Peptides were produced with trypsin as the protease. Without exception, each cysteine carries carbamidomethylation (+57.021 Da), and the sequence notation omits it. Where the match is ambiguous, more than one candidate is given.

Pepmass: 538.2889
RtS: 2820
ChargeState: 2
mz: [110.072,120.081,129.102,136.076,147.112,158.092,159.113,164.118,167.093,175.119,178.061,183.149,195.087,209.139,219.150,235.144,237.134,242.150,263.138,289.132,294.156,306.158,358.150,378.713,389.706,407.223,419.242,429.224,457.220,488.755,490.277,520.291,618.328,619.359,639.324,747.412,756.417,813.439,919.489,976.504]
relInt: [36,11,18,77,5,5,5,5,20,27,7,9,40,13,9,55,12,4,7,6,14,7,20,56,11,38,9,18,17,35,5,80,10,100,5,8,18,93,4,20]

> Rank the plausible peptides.
VYGHVTLMR, probability 99%

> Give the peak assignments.
imm(H): 110.07
imm(Y): 136.08
y1-17: 158.09
internal-GH-28: 167.09
y1: 175.12
internal-GH: 195.09
internal-HV-28: 209.14
a2: 235.14
internal-HV: 237.13
b2: 263.14
y2-17: 289.13
internal-GHV: 294.16
y2: 306.16
internal-YGH: 358.15
y6^2: 378.71
y7^2: 407.22
y3: 419.24
a4: 429.22
b4: 457.22
y8^2: 488.76
y4: 520.29
y5: 619.36
b6-18: 639.32
y6: 756.42
y7: 813.44
y8: 976.50

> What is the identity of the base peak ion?
mz=619.359; ion=y5; description=the last 5 residues (VTLMR), charge 1+

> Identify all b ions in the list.
b2 and b4.